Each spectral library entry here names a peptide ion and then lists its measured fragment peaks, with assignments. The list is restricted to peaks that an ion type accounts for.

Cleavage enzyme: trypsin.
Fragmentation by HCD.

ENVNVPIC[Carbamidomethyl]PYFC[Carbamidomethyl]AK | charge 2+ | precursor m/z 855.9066
183.150;5.6 (internal PI-CO)
186.124;7.8 (internal NV-CO)
197.129;3.2 (internal VP)
211.145;3.1 (internal PI)
214.119;18.9 (internal NV)
216.100;3.1 (a2+)
226.082;10.8 (b2-H2O+)
244.093;26.3 (b2+)
325.151;13.6 (b3-H2O+)
343.160;14.2 (b3+)
371.175;9.0 (internal PIC[Carbamidomethyl])
378.183;5.5 (y3+)
421.157;4.2 (internal C[Carbamidomethyl]PY)
439.193;8.0 (b4-H2O+)
440.181;6.6 (b4-NH3+)
457.203;12.9 (b4+)
525.254;10.4 (y4+)
528.278;3.8 (a5+)
538.258;8.2 (b5-H2O+)
539.252;6.3 (b5-NH3+)
556.273;10.7 (b5+)
568.223;4.7 (internal C[Carbamidomethyl]PYF)
578.271;4.8 (y9++)
639.258;2.4 (internal PYFC[Carbamidomethyl]A)
778.363;7.4 (internal PIC[Carbamidomethyl]PYF)
785.365;31.6 (y6+)
945.396;21.0 (y7+)
1058.481;6.2 (y8+)
1155.535;100.0 (y9+)
1254.595;6.2 (y10+)
1368.654;6.8 (y11+)
Chance of being right: 99%